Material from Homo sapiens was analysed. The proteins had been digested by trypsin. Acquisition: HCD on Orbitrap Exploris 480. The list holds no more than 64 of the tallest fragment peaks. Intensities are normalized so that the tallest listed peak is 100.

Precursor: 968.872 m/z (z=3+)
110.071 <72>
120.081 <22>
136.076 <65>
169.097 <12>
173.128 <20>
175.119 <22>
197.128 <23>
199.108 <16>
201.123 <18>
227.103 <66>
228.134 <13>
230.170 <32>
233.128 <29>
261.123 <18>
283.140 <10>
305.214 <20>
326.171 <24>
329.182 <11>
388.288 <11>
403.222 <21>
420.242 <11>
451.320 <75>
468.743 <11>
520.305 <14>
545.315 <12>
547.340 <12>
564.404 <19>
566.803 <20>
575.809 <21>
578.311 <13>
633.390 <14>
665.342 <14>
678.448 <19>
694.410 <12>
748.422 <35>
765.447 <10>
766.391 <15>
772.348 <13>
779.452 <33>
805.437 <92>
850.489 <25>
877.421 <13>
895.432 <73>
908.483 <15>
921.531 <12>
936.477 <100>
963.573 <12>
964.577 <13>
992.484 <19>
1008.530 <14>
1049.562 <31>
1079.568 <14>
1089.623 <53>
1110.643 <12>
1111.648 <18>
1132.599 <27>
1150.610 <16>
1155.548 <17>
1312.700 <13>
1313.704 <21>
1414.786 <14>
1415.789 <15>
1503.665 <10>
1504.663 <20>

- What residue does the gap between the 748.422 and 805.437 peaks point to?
  Gap 57.015: glycine (G), residue mass 57.021.

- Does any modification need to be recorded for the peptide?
  Yes. The peptide carries the following: a TMTpro tag on the N-terminus and a TMTpro tag on K21.

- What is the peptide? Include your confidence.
  #1 [+304.2071]-TNLDGMITVQLPEVPANENIK[+304.2071] (0.99)

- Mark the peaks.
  [(283.140, "int PAN"), (305.214, "whole tag"), (326.171, "int PEV"), (329.182, "int TVQ"), (451.320, "y1"), (520.305, "b2"), (545.315, "y7++"), (564.404, "y2"), (633.390, "b3"), (678.448, "y3"), (748.422, "b4"), (805.437, "b5"), (908.483, "a6"), (921.531, "y5"), (936.477, "b6"), (1049.562, "b7"), (1089.623, "y7"), (1132.599, "b8-H2O"), (1150.610, "b8"), (1414.786, "y10"), (1415.789, "y10 isotope")]

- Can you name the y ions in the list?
  y1, y2, y3, y5, y7 and y10.

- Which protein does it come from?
  Receptor-type tyrosine-protein phosphatase delta (PTPRD, P23468), residues 1118 to 1138.